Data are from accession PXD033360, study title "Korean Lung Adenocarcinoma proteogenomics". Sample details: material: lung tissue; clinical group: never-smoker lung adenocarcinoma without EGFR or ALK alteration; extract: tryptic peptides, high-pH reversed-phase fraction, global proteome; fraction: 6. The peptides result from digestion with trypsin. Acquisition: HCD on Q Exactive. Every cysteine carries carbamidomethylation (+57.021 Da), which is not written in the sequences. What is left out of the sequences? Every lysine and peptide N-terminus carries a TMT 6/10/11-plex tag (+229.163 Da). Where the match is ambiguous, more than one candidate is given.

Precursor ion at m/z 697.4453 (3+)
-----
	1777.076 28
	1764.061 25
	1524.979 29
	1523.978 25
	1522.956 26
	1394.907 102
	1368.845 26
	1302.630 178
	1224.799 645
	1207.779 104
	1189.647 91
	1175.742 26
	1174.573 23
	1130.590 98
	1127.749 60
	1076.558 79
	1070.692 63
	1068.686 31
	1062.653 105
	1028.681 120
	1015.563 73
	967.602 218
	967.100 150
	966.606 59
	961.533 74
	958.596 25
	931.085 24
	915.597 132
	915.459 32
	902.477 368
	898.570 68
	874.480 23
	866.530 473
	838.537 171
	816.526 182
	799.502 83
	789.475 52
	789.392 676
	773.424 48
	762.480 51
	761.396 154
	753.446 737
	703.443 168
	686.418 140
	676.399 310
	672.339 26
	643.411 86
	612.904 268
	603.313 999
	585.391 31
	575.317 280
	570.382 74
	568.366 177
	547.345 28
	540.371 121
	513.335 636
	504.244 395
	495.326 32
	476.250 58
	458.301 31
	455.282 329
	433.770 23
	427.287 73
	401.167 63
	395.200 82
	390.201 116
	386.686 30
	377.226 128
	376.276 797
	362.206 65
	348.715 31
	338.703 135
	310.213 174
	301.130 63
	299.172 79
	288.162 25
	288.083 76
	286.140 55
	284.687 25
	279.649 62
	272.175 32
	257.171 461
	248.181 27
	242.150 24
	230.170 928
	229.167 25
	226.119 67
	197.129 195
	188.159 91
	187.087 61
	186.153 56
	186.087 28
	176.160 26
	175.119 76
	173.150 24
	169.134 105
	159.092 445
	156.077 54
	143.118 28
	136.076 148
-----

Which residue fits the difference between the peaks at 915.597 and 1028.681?
A difference of 113.084 is observed; it matches leucine or isoleucine (L/I), residue mass 113.084.

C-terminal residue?
Arginine (R)

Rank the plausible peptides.
PQLQGIPVLVLGNKR
Confidence in the match: secure

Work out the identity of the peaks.
175.119 y(1), 703.443 y(4), 816.526 y(5), 915.597 y(6), 458.301 y(6) 2+, 1028.681 y(7), 1127.749 y(8), 1224.799 y(9), 612.904 y(9) 2+, 1394.907 y(11), 1522.956 y(12), 455.282 b(2), 568.366 b(3), 753.446 b(5), 866.530 b(6), 1062.653 b(8), 1175.742 b(9), 686.418 y(4)-NH3, 799.502 y(5)-NH3, 898.570 y(6)-NH3, 1207.779 y(9)-NH3, 427.287 a(2), 540.371 a(3), 838.537 a(6), 299.172 LQG internal, 310.213 IPV internal, 230.170 intact tag

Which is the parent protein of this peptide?
ADP-ribosylation factor-like protein 8A (ARL8A, Q96BM9), residues 118 to 132; number of other genes with the same peptide: 1.

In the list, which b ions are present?
b2, b3, b5, b6, b8 and b9.